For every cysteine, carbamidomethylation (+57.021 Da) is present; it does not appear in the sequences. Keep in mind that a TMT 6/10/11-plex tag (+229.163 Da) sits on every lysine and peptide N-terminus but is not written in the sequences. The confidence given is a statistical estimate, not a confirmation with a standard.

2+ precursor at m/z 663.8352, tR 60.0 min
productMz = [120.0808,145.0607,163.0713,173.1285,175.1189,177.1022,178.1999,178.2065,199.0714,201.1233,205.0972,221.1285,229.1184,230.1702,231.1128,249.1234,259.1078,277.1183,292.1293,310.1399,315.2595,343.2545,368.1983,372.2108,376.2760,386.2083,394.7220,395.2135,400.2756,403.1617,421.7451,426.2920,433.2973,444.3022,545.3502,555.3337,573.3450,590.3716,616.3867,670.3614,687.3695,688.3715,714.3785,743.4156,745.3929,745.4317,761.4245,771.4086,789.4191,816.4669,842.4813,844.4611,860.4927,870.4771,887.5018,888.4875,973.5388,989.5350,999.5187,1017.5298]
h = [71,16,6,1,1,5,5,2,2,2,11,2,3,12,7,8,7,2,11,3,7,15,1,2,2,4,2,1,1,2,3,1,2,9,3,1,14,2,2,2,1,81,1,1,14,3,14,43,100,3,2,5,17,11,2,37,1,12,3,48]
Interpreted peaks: 163.07 y2 +GS; 310.14 y3 +F; 343.25 b1 +I; 444.30 b2 +T; 573.35 b3 +E; 688.37 b4 +D; 789.42 b5 +T; 888.49 b6 +V; 1017.53 b7 +E; 145.06 y2-H2O; 292.13 y3-H2O; 426.29 b2-H2O; 555.33 b3-H2O; 670.36 b4-H2O; 771.41 b5-H2O; 870.48 b6-H2O; 999.52 b7-H2O; 315.26 a1; 545.35 a3; 761.42 a5; 860.49 a6; 989.54 a7; 173.13 internal TV-CO; 177.10 internal FG-CO; 201.12 internal TV; 205.10 internal FG; 229.12 internal VE; 249.12 internal EF-CO; 259.11 internal EF-H2O; 277.12 internal EF; 120.08 immonium F; 230.17 intact tag
Sequence: ITEDTVEFGS [0.99]
PTMs: only the fixed ones | Theoretical neutral mass: 1325.6554 Da | Precursor error: +0.4 ppm | Backbone bonds with an ion: 8 of 9 | Source protein: ATP-binding cassette sub-family D member 3 (Abcd3, P55096) | Position in protein: 650-659 | Organism: Mus musculus | Residues whose order the peaks leave open: G9-S10

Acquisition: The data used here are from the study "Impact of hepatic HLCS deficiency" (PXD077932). The sample was obtained from Mus musculus. Experimental condition: run type: fraction series; material: liver; genotype: Hlcs floxed; time: 24 h fasted; tmt mix: eGFP-injected control and iCre-injected Hlcs liver knockout; fraction: 24. The peptides come from proteins digested with trypsin. Spectra were recorded on Orbitrap Fusion Lumos using HCD fragmentation.